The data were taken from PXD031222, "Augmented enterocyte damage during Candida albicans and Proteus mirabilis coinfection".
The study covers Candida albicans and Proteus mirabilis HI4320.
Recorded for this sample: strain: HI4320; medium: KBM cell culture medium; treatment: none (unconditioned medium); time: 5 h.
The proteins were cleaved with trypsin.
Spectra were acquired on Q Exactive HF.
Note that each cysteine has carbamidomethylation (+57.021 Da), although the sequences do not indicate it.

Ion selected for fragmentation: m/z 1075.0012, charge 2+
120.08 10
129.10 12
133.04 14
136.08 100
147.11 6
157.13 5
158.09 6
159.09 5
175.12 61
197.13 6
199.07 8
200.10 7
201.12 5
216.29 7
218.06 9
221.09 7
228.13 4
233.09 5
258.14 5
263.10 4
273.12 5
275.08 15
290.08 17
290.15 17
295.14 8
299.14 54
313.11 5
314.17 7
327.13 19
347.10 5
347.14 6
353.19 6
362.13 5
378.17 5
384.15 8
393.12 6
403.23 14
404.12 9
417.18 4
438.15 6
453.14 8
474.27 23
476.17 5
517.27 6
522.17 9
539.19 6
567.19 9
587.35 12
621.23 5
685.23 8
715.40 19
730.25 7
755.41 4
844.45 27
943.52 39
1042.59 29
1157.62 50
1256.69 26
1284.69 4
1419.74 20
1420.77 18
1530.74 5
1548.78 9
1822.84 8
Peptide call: YYGGCEYVDVVEQLAIDR
Chance of being right: 0.99
Mods: only the fixed ones | Chemical formula: C95H141N23O32S | Calculated mass: 2147.9834 Da | Intensity explained: 74% | Backbone bonds with an ion: 15 of 17 | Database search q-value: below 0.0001 | Protein match: Serine hydroxymethyltransferase (glyA, B4EZV5) | Precursor neutral mass: 2147.988 Da | Order not fixed by the main ion series: G4-C5
Assigned peaks:
m/z 136.08: immonium Y
m/z 175.12: y_1
m/z 299.14: a_2
m/z 1157.62: y_10
m/z 943.52: y_8
m/z 1042.59: y_9
m/z 844.45: y_7
m/z 1256.69: y_11
m/z 474.27: y_4
m/z 1419.74: y_12
m/z 715.40: y_6
m/z 327.13: b_2
m/z 290.15: y_2
m/z 290.08: internal CE
m/z 275.08: internal GGC
m/z 403.23: y_3
m/z 133.04: immonium C(cam)
m/z 587.35: y_5
m/z 1548.78: y_13
m/z 404.12: internal GGCE
m/z 218.06: internal GC
m/z 453.14: internal CEY
m/z 1822.84: y_16
m/z 384.15: b_3
m/z 314.17: internal VDV
m/z 730.25: b_6
m/z 221.09: internal YG
m/z 158.09: y_1-NH3
m/z 273.12: y_2-NH3
m/z 378.17: internal YVD